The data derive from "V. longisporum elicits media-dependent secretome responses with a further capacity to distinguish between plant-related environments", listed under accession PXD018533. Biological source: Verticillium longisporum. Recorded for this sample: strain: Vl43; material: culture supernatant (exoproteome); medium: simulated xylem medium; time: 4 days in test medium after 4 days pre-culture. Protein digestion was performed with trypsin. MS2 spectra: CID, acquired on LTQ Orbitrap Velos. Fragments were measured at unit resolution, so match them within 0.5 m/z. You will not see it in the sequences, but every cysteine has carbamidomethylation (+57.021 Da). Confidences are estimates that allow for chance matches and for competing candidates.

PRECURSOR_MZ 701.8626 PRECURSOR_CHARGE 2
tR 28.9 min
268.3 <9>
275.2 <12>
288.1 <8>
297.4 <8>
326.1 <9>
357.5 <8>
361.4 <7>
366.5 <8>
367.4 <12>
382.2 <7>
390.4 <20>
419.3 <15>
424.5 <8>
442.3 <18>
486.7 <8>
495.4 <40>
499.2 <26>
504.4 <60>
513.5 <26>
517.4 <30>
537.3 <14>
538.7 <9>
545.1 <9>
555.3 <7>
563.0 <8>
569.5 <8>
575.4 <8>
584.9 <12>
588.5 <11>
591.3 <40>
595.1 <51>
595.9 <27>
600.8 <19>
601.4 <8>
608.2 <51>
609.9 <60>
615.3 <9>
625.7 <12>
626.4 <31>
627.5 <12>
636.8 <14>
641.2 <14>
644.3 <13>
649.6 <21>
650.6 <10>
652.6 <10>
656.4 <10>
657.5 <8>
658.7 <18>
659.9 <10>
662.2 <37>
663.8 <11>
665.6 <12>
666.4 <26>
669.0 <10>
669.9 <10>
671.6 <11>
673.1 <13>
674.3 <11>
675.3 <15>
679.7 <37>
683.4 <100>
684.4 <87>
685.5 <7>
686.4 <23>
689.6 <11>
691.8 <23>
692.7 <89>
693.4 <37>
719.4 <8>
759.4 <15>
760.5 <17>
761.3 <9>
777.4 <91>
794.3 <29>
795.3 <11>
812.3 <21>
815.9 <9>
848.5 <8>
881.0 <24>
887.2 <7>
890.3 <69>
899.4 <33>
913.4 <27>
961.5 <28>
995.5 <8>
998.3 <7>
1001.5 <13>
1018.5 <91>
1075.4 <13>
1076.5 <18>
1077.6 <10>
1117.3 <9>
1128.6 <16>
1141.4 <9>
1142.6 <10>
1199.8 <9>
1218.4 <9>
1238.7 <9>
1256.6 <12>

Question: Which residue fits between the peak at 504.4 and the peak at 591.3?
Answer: Observed difference: 86.9. Matching residue: serine (S). Residue mass: 87.0.

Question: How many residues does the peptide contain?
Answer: 14 residues.

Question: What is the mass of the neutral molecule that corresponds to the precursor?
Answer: 1401.711 Da [(m/z − 1.00728) × 2].

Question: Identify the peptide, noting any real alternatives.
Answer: AITVGAIDASNDQK (high)

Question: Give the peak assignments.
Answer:
y2	275.2
y3	390.4
y4	504.4
y5	591.3
y6	662.2
y7	777.4
y8	890.3
y9	961.5
y10	1018.5
y12++	609.9
y13++	666.4
b5	442.3
b7	626.4
b10	899.4
b12	1128.6
b13	1256.6
y6-H2O	644.3
b3-H2O	268.3
b6-H2O	495.4
b11-H2O	995.5
b13-H2O	1238.7
prec-H2O++	692.7
b7 M+1	627.5

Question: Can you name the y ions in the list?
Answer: y2, y3, y4, y5, y6, y7, y8, y9, y10, y12 and y13.

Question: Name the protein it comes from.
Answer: Peptidase S8/S53 domain-containing protein (BN1723_015538, A0A0G4MZK0), residues 422 to 435; it is shared, with other genes numbering 5.

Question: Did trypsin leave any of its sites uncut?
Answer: No missed sites.

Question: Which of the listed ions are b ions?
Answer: b5, b7, b10, b12 and b13.